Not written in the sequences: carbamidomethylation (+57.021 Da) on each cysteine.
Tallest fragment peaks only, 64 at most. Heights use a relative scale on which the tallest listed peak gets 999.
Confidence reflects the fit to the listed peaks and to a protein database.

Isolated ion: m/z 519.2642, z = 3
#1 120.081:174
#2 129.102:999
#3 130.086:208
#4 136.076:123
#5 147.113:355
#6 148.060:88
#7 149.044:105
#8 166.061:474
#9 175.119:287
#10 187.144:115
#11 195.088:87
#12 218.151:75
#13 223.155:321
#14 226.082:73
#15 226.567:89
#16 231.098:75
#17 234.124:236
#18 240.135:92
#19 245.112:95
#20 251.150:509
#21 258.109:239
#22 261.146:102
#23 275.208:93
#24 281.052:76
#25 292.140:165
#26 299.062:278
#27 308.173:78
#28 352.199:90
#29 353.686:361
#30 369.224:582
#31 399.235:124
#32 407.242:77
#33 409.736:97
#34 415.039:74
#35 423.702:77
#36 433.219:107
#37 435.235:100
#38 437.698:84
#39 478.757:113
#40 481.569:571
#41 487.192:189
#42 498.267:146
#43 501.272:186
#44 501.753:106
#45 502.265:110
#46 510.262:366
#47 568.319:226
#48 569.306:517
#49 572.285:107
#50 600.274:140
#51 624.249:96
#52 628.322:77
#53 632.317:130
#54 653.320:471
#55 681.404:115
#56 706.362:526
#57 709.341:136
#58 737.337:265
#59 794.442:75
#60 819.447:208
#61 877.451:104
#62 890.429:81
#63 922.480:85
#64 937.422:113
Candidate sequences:
* IHGYEHLHAEPPR	confident, 99%
Precursor error: +1.0 ppm
Protein's organism: Fervidobacterium pennivorans
Neutral mass: 1554.771 Da
Assigned peaks: 136.076 = immonium Y, 175.119 = y1, 223.155 = a2, 251.150 = b2, 308.173 = b3, 352.199 = y3-NH3, 353.686 = y6++, 369.224 = y3, 478.757 = y8++, 481.569 = y12+++, 487.192 = internal HGYE, 498.267 = y4, 569.306 = y5, 572.285 = a5, 600.274 = b5, 653.320 = y11++, 706.362 = y6, 709.341 = a6, 737.337 = b6, 819.447 = y7

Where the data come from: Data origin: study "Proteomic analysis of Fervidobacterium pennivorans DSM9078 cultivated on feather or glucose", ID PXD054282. The sample was obtained from Fervidobacterium pennivorans DSM 9078. Recorded for this sample: strain: DSM 9078; genome: CP003260. The proteins underwent trypsin digestion. Instrument = Orbitrap Exploris 480.